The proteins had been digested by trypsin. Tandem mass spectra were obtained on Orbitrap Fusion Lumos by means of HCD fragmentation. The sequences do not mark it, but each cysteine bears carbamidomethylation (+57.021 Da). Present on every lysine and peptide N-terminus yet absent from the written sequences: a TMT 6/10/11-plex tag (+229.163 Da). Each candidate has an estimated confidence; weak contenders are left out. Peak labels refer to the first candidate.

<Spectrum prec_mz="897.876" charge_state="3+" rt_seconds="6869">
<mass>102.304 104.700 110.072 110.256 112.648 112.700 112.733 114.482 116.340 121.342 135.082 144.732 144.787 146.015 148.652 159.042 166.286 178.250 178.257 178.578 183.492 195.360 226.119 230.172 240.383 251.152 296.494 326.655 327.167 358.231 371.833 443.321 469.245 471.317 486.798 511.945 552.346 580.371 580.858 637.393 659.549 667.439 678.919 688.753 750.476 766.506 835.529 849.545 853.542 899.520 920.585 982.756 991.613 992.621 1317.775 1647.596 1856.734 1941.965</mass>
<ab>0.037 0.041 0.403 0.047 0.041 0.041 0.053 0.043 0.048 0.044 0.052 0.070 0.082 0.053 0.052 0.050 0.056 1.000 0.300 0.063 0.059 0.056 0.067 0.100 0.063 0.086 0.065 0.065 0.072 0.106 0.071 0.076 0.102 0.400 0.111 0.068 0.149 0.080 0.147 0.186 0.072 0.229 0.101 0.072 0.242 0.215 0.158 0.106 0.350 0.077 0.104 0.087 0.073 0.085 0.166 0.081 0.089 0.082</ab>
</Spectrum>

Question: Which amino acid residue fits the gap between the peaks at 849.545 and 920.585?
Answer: Peak-to-peak difference 71.040; matches alanine (A), residue mass 71.037.

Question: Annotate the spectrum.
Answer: 580.371 y3, 637.393 y4, 750.476 y5, 849.545 y6, 920.585 y7, 991.613 y8, 1317.775 y11, 358.231 b2, 471.317 b3, 667.439 b5, 766.506 b6, 853.542 b7, 552.346 b9^2+, 580.858 b10^2+, 835.529 b7-H2O, 486.798 b8-H2O^2+, 678.919 b12-H2O^2+, 443.321 a3, 226.119 internal PQ, 251.152 internal HL, 327.167 internal TPQ, 469.245 internal PQTAA, 110.072 Imm-H, 230.172 cleaved tag, 992.621 y8 iso1

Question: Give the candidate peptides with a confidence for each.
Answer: AGIPVVSHLGLTPQTAAVLGGFK
Confidence: 99%

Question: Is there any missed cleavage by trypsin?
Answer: No missed cleavages.

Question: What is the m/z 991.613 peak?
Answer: Peak at m/z 991.613, assigned y8: the last 8 residues (AAVLGGFK), charge 1+.

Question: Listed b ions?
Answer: b2, b3, b5, b6, b7, b9 and b10.